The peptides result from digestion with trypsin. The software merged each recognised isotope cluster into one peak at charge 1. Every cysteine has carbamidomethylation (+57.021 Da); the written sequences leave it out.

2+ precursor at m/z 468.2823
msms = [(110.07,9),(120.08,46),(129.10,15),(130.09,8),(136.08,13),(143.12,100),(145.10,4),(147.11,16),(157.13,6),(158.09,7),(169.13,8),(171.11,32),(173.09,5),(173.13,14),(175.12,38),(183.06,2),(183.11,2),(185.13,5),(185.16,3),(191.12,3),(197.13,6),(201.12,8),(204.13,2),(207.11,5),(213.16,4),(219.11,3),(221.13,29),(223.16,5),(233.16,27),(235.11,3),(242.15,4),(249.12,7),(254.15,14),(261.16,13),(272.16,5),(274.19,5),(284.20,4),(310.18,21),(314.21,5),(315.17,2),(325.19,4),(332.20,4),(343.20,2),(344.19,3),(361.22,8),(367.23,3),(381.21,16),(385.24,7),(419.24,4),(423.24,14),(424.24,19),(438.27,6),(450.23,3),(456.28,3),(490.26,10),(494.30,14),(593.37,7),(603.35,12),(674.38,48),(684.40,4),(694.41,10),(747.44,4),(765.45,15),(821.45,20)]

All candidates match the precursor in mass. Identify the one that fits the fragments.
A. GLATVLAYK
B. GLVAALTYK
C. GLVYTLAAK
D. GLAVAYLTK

A: GLATVLAYK. Matching the b and y ions to the spectrum gives 10 for A, 4 for B, 3 for C and 5 for D.

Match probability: 99%
Assigned peaks: 143.12 -> a_2, 171.11 -> b_2, 310.18 -> y_2, 147.11 -> y_1, 381.21 -> y_3, 765.45 -> y_7, 129.10 -> y_1-H2O, 494.30 -> y_4, 254.15 -> internal-ATV-H2O, 136.08 -> imm Y, 694.41 -> y_6, 130.09 -> y_1-NH3, 593.37 -> y_5, 385.24 -> internal-LATV, 314.21 -> internal-TVL, 272.16 -> internal-ATV, 242.15 -> b_3, 747.44 -> y_7-H2O, 325.19 -> b_4-H2O, 284.20 -> internal-VLA, 343.20 -> b_4